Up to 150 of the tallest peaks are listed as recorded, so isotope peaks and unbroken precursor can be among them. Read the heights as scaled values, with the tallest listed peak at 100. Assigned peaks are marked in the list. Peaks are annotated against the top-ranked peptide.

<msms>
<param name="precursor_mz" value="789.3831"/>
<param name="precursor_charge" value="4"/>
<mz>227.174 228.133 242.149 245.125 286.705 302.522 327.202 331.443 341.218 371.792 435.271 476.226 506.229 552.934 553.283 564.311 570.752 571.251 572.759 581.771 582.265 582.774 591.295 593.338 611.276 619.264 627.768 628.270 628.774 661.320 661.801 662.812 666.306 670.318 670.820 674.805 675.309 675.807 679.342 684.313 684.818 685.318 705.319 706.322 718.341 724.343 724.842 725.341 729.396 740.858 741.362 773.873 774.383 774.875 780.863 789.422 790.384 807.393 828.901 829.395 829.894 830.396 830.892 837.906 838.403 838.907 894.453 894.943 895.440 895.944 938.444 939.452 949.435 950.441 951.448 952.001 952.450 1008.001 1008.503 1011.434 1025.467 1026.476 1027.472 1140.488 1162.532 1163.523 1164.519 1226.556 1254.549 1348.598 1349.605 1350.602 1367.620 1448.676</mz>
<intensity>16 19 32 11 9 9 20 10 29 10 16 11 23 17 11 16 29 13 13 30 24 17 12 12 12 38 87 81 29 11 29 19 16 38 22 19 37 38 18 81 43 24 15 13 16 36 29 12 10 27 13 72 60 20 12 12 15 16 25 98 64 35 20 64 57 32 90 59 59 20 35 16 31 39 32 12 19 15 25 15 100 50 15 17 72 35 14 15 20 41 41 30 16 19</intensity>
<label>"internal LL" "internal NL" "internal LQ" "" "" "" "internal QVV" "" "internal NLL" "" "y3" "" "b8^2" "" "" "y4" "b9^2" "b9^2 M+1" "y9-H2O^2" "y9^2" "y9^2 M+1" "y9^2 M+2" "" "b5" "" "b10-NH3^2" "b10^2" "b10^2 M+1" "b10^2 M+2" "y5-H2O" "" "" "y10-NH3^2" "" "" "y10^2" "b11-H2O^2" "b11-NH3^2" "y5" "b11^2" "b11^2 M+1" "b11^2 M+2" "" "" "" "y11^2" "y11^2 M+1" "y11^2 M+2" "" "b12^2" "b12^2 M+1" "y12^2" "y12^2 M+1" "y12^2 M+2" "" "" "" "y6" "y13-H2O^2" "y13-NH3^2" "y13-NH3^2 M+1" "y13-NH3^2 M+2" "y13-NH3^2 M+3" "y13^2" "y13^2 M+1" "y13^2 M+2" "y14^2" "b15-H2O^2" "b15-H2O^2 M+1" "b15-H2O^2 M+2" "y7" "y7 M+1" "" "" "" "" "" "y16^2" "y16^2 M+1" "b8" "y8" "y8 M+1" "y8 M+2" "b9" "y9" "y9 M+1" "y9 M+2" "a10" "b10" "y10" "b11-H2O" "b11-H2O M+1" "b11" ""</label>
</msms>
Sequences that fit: {"VDKHLC[+57.0215]EEENLLQVVWHSMQDEFIR": "99%"}
Molecular formula: C138H212N38O43S2; Theoretical neutral mass: 3153.5012 Da; Bonds covered: 16 of 24; Taxon: Homo sapiens

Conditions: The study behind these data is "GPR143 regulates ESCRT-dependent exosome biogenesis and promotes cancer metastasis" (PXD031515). Origin (species): Homo sapiens. The instrument used was Q Exactive.